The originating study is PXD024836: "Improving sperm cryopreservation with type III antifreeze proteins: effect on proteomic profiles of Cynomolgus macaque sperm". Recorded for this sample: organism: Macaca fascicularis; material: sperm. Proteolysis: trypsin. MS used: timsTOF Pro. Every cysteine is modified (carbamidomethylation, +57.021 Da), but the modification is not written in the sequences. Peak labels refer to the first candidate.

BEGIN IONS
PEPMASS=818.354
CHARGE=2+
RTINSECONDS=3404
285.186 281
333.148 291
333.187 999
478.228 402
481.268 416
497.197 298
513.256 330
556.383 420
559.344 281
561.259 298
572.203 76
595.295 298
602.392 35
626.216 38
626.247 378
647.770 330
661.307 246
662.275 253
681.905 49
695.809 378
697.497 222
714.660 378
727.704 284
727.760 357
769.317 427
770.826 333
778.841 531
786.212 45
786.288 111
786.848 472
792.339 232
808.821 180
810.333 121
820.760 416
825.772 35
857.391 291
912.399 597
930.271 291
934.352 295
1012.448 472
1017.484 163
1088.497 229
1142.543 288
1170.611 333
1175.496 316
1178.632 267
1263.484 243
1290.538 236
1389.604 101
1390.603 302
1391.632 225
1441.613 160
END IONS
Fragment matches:
- 333.187: y2 +WK
- 1012.448: y8
- 1290.538: y10 +DY
- 1389.604: y11 +V
Ranking:
1) VM(ox)VDYTGMENFWK 0.90
Modifications: oxidation on M2
Elemental formula: C74H106N16O22S2
Calculated mass: 1634.7109 Da
Measured neutral mass: 1634.693 Da
Residues whose order the peaks leave open: V1-M2, D4-Y5, T6-F11, W12-K13